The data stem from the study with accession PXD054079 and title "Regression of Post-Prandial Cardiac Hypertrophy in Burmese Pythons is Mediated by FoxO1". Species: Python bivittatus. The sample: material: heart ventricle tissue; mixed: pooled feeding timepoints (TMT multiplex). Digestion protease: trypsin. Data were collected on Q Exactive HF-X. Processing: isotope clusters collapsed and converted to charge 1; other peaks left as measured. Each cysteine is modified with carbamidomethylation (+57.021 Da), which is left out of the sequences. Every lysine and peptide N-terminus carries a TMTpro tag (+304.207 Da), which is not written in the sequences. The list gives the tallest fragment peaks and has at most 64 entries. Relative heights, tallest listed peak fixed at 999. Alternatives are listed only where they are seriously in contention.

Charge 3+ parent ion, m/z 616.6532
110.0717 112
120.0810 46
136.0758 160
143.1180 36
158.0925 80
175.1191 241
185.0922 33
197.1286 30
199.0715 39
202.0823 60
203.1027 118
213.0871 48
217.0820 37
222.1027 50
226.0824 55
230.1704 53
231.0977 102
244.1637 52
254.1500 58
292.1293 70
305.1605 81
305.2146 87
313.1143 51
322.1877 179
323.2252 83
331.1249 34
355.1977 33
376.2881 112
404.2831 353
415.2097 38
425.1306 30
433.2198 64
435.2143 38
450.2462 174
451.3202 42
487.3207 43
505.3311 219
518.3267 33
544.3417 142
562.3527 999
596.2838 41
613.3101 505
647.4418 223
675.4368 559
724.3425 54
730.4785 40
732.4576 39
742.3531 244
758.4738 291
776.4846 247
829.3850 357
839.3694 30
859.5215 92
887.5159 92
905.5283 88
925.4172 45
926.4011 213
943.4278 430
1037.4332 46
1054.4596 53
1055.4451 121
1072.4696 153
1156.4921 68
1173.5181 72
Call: VTGLTENSEYQFR (secure)
Modifications: only the fixed ones
Theoretical neutral mass: 1846.9386 Da
Mass error: -0.4 ppm
Share of listed intensity explained: 88%
Cleavages seen: 12 of 12
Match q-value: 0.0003
Protein match: Titin (TTN, A0A9F5I8Y1)
Location: 26419-26431
Observed mass: 1846.938 Da
Order not shown by the fragments: none
Annotated peaks:
110.0717 112 unassigned
120.0810 46 F immonium
136.0758 160 Y immonium
143.1180 36 unassigned
158.0925 80 y1-NH3
175.1191 241 y1
185.0922 33 unassigned
197.1286 30 unassigned
199.0715 39 SE-H2O internal
202.0823 60 NS internal
203.1027 118 TE-CO internal
213.0871 48 TE-H2O internal
217.0820 37 SE internal
222.1027 50 unassigned
226.0824 55 unassigned
230.1704 53 unassigned
231.0977 102 TE internal
244.1637 52 unassigned
254.1500 58 unassigned
292.1293 70 YQ internal
305.1605 81 y2-NH3
305.2146 87 intact tag
313.1143 51 ENS-H2O internal
322.1877 179 y2
323.2252 83 unassigned
331.1249 34 ENS internal
355.1977 33 unassigned
376.2881 112 a1
404.2831 353 b1
415.2097 38 unassigned
425.1306 30 unassigned
433.2198 64 y3-NH3
435.2143 38 unassigned
450.2462 174 y3
451.3202 42 unassigned
487.3207 43 b2-H2O
505.3311 219 b2
518.3267 33 unassigned
544.3417 142 b3-H2O
562.3527 999 b3
596.2838 41 y4-NH3
613.3101 505 y4
647.4418 223 a4
675.4368 559 b4
724.3425 54 y5-H2O
730.4785 40 unassigned
732.4576 39 unassigned
742.3531 244 y5
758.4738 291 b5-H2O
776.4846 247 b5
829.3850 357 y6
839.3694 30 unassigned
859.5215 92 unassigned
887.5159 92 b6-H2O
905.5283 88 b6
925.4172 45 y7-H2O
926.4011 213 y7-NH3
943.4278 430 y7
1037.4332 46 unassigned
1054.4596 53 y8-H2O
1055.4451 121 y8-NH3
1072.4696 153 y8
1156.4921 68 y9-NH3
1173.5181 72 y9